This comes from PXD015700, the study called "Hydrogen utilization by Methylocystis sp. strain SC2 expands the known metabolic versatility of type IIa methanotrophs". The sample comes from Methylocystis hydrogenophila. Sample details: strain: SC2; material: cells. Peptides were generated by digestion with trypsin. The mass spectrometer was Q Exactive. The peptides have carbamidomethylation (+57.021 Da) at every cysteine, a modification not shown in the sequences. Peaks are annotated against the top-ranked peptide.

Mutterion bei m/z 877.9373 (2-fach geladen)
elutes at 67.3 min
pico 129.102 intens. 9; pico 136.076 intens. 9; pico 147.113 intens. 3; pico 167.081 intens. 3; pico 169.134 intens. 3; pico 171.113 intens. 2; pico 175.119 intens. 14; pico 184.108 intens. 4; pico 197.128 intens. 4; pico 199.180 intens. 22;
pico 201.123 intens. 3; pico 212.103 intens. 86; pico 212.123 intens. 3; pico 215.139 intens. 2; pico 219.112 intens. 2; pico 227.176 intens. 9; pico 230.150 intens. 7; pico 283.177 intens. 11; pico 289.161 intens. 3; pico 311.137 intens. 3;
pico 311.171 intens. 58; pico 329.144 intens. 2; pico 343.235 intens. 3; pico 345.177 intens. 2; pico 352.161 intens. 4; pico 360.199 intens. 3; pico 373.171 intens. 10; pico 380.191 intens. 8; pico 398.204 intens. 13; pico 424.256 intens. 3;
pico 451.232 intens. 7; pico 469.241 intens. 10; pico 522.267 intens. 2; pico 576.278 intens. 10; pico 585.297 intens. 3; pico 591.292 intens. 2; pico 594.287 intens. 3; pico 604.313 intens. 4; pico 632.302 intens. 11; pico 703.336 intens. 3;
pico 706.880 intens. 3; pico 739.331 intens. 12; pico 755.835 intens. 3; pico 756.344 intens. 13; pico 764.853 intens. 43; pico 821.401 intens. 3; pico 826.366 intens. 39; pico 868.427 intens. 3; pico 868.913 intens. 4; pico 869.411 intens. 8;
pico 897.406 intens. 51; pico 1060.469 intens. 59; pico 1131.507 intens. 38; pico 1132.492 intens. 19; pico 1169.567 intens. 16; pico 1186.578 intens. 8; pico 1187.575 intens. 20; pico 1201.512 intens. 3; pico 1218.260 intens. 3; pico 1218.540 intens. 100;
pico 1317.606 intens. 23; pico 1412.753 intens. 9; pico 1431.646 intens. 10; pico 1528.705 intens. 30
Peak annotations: [(175.12, "y1"), (289.16, "y2"), (360.20, "y3"), (576.28, "y5"), (739.33, "y6"), (826.37, "y7"), (897.41, "y8"), (1060.47, "y9"), (1131.51, "y10"), (1218.54, "y11"), (1317.61, "y12"), (1431.65, "y13"), (1528.71, "y14"), (764.85, "y14 2+"), (821.40, "y15 2+"), (227.18, "b2"), (1201.51, "y11-NH3"), (756.34, "y14-NH3 2+"), (199.18, "a2"), (184.11, "int(PN-CO)"), (212.10, "int(PN)"), (311.17, "int(PNV)"), (398.20, "int(PNVS)"), (424.26, "int(LPNV)"), (469.24, "int(PNVSA)"), (632.30, "int(PNVSAY)"), (136.08, "Imm-Y")]
Call: ILPNVSAYASYSEANR
P(correct): 0.99
Close rivals: n/a
Modifications: none
Calculated monoisotopic mass: 1753.8635 Da
Precursor error: -2.0 ppm
Backbone bonds with an ion: 14 of 15